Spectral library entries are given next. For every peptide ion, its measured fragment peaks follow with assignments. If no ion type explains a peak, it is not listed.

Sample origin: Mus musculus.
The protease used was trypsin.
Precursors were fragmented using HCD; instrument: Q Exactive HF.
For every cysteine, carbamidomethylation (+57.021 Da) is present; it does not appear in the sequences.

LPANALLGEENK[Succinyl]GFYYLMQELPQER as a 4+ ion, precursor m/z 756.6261
101.071	10	imm Q
102.055	9	imm E
104.053	21	imm M
120.081	37	imm F
136.076	80	imm Y
175.119	19	y1
187.072	5	internal GE
211.144	3	b2
226.119	9	internal PQ
230.113	4	internal QE-28
240.099	4	internal QE-18
249.159	4	internal YL-28
258.108	10	internal QE
260.106	10	internal MQ
265.140	16	y4(2+)
277.156	4	internal YL
283.141	9	internal PAN
299.139	8	internal YY-28
304.162	6	y2
311.140	4	internal FY
321.683	4	y5(2+)
327.137	7	internal YY
354.178	8	internal PANA
355.163	4	internal PQE
368.158	10	internal GFY
389.151	6	internal MQE
432.224	7	y3
439.267	5	a5
441.228	8	y7-18(2+)
450.239	5	y7(2+)
467.263	14	b5
512.250	9	y4-17
529.273	100	y4
552.350	4	a6
563.321	8	b6-17
580.346	18	b6
642.357	32	y5
675.850	11	b12(2+)
693.433	12	b7
695.853	6	b13-17(2+)
704.368	7	b13(2+)
771.398	26	y6
879.500	6	b9
882.439	6	y7-17
899.458	28	y7
1030.495	12	y8
1122.593	6	b11
1143.587	4	y9
How sure: 99%

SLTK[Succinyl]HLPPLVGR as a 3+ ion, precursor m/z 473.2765
110.072	32	imm H
158.092	6	y1-17
173.128	100	a2
175.119	31	y1
183.149	5	internal LP-28
187.144	23	internal LT-28
197.128	8	internal LT-18
201.123	20	b2
211.144	8	internal LP
215.115	4	y2-17
215.139	15	internal LT
223.155	10	internal HL-28
232.141	8	y2
251.150	13	internal HL
271.176	15	y5(2+)
310.211	9	internal PLV
319.702	27	y6(2+)
330.165	6	internal TK[Succinyl]
331.209	17	y3
366.179	7	internal K[Succinyl]H
444.293	14	y4
449.217	9	internal TK[Succinyl]H-18
467.222	22	internal TK[Succinyl]H
479.263	5	internal K[Succinyl]HL
541.346	61	y5
580.309	9	internal LTK[Succinyl]H
609.348	5	y10(2+)
638.398	63	y6
649.326	7	b5-18
667.339	11	b5
751.486	10	y7
780.425	7	b6
888.534	6	y8
How sure: 99%

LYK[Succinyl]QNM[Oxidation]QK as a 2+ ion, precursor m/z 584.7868
101.072	4	imm Q
129.102	30	y1-18
130.087	9	y1-17
136.076	100	imm Y
147.113	16	y1
249.160	58	a2
257.160	4	y2-18
258.145	8	y2-17
262.085	2	internal NM[Oxidation]
275.171	6	y2
277.155	7	b2
357.175	7	internal K[Succinyl]Q
358.209	3	y3-64
390.144	4	internal QNM[Oxidation]
392.184	6	internal YK[Succinyl]
422.206	9	y3
438.203	2	y6-17(2+)
446.715	5	y6(2+)
471.221	3	internal K[Succinyl]QN
472.253	7	y4-64
505.266	5	b3
519.224	5	y4-17
528.246	3	y7(2+)
536.250	16	y4
600.315	7	y5-64
647.285	12	y5-17
664.308	18	y5
828.420	16	y6-64
892.420	15	y6
991.480	4	y7-64
1055.483	3	y7
How sure: 99%

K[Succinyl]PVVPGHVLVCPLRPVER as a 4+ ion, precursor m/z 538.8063
110.072	100	imm H
175.119	36	y1
201.123	10	a1
292.140	10	internal PGH
296.197	25	internal PVV
391.207	10	internal VPGH
408.223	26	b7(2+)
425.237	14	b3
492.288	15	y12(3+)
500.283	11	y4
513.779	9	y8(2+)
524.306	15	b4
543.641	35	y14(3+)
563.315	30	y9(2+)
576.664	15	y15(3+)
619.856	80	y10(2+)
669.390	51	y11(2+)
678.385	20	b6
766.435	14	y13(2+)
814.955	75	y14(2+)
864.492	10	y15(2+)
How sure: 99%

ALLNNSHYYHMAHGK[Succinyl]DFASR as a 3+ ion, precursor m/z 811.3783
110.071	71	imm H
157.133	100	a2
158.093	5	y1-17
175.119	19	y1
181.109	5	internal AH-28
185.128	85	b2
200.139	5	internal LN-28
209.103	5	internal AH
225.098	5	internal SH
228.134	12	internal LN
229.093	7	internal NN
245.124	4	y2-17
262.151	5	y2
273.134	4	internal HY-28
298.212	11	b3
301.129	11	internal HY
333.187	7	y3
339.142	5	internal NSH
388.161	5	internal SHY
453.182	5	internal NNSH
464.192	7	internal HYY
480.256	48	y4
509.240	26	y8(2+)
544.759	8	y9(2+)
595.286	12	y5
607.287	9	b10(2+)
610.278	8	y10(2+)
678.808	8	y11(2+)
712.310	12	y17(3+)
750.006	13	y18(3+)
760.340	9	y12(2+)
760.842	9	y12(2+) isotope
823.401	6	y6
841.871	14	y13(2+)
880.415	42	y7
910.401	14	y14(2+)
953.921	8	y15(2+)
1017.475	22	y8
1059.452	6	y17-17(2+)
1067.960	14	y17(2+)
1088.510	21	y9
1115.991	4	y18-17(2+)
1124.506	11	y18(2+)
1219.550	9	y10
1356.610	9	y11
How sure: 99%